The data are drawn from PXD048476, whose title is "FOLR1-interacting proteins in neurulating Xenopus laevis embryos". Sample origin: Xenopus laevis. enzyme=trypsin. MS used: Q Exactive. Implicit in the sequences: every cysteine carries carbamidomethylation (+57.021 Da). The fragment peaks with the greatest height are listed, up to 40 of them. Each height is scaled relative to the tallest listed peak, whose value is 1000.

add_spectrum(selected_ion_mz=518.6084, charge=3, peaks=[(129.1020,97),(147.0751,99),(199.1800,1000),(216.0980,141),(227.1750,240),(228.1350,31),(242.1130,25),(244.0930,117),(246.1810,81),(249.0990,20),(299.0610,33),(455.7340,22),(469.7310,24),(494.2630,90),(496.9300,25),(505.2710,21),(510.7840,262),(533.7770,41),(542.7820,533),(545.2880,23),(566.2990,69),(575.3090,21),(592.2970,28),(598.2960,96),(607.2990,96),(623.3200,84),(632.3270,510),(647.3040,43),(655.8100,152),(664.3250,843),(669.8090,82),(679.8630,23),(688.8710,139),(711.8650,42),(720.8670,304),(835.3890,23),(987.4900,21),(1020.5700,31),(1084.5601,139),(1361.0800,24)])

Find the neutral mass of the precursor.
1552.803 Da, i.e. (m/z − 1.00728) × 3.

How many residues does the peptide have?
Peptide length = 13 residues.

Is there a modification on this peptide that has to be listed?
Yes, modified as follows: oxidation on M11.

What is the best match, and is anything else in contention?
LLNEPAERHTM(+15.99)VK
Match confidence: secure, 99%
Alternatives: -

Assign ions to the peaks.
129.1020 y1-18 | 199.1800 a2 | 216.0980 internal NE-28 | 227.1750 b2 | 228.1350 internal LN | 244.0930 internal NE | 246.1810 y2 | 494.2630 y4 | 510.7840 y9-64(2+) | 533.7770 y9-18(2+) | 542.7820 y9(2+) | 598.2960 y10-18(2+) | 607.2990 y10(2+) | 632.3270 y11-64(2+) | 655.8100 y11-17(2+) | 664.3250 y11(2+) | 688.8710 y12-64(2+) | 711.8650 y12-18(2+) | 720.8670 y12(2+) | 1084.5601 y9

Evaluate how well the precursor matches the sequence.
+0.1 ppm, based on a calculated m/z of 518.6083.

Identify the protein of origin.
Vitellogenin B1 (vtg b1, Q7SZF6), residues 756 to 768 (other genes whose proteins hold it: 1).

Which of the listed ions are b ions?
b2.